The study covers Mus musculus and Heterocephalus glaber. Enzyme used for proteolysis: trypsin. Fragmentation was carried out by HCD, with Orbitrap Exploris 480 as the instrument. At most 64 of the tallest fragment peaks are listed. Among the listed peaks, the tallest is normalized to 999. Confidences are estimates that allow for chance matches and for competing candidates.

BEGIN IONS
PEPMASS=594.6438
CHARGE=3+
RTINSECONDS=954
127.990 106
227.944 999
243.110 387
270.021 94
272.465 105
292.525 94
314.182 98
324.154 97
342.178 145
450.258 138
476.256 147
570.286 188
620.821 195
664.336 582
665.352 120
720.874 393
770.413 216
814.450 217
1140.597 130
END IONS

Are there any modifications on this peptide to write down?
None.

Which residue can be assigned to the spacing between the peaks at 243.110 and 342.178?
The gap is 99.068, which matches valine (V), residue mass 99.068.

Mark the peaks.
y4: 450.258
y7 +HQV: 814.450
y8^2 +H: 476.256
y11^2 +TST: 620.821
y12^2 +S: 664.336
y13^2 +I: 720.874
y14^2 +V: 770.413
b3 +GGQ: 243.110
b4 +V: 342.178
a4: 314.182

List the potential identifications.
GGQVISTSTHHQVTTTK (confidence 99%)

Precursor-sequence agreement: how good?
The m/z should be 594.6429 in theory, so the error is +1.6 ppm.

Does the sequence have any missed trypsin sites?
No missed cleavages.